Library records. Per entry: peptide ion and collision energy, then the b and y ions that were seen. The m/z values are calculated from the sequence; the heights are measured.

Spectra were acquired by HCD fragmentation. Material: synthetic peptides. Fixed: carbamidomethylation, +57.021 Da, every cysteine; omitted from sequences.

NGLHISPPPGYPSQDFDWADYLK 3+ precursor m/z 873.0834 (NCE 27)
147.113 6 y1
260.197 6 y2
360.195 7 b7++
408.722 11 b8++
422.215 5 b4
423.260 5 y3
457.248 2 b9++
485.759 17 b10++
535.299 14 b5
538.287 6 y4
567.291 23 b11++
609.324 8 y5
615.817 5 b12++
622.331 32 b6
650.796 3 y10++
719.383 9 b7
742.838 100 y12++
795.404 11 y6
816.436 6 b8
824.370 8 y13++
901.407 7 y15++
910.430 8 y7
949.933 3 y16++
970.510 29 b10
998.460 6 y17++
1057.499 11 y8
1133.574 56 b11
1172.526 13 y9
1300.584 6 y10
1387.616 14 y11
1484.669 34 y12

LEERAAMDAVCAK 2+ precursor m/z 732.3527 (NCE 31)
147.113 33 y1
218.150 42 y2
243.134 6 b2
378.181 78 y3
458.713 14 b8++
477.249 13 y4
494.232 23 b9++
528.278 6 b4
543.766 5 b10++
546.768 16 y10++
548.286 44 y5
599.315 2 b5
611.289 100 y11++
623.781 5 b11++
663.313 6 y6
670.352 7 b6
675.811 5 y12++
794.354 6 y7
801.392 10 b7
865.391 5 y8
916.419 71 b8
936.428 8 y9
987.456 54 b9
1086.525 90 b10
1246.555 28 b11
1317.593 26 b12

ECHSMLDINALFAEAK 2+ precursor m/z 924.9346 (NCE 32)
147.113 43 y1
218.150 100 y2
290.081 10 b2
347.193 41 y3
418.230 73 y4
427.139 83 b3
493.707 3 b8++
514.171 62 b4
550.729 18 b9++
565.298 89 y5
586.247 48 b10++
642.789 16 b11++
645.212 32 b5
678.382 33 y6
716.323 6 b12++
749.419 29 y7
751.842 4 b13++
758.296 29 b6
780.398 85 y14++
851.882 5 b15++
860.413 15 y15++
863.462 47 y8
873.323 41 b7
976.546 44 y9
986.407 21 b8
1091.573 68 y10
1100.450 13 b9
1171.487 42 b10
1204.657 63 y11
1284.571 24 b11
1335.698 48 y12
1422.730 79 y13
1431.640 12 b12
1502.677 6 b13
1559.789 9 y14
1631.719 4 b14

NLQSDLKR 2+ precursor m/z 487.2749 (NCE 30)
175.119 12 y1
228.134 22 b2
303.214 3 y2
309.682 1 y5++
356.193 12 b3
373.711 12 y6++
416.298 12 y3
430.253 20 y7++
443.225 1 b4
531.325 9 y4
558.252 1 b5
618.357 65 y5
746.416 100 y6
859.500 3 y7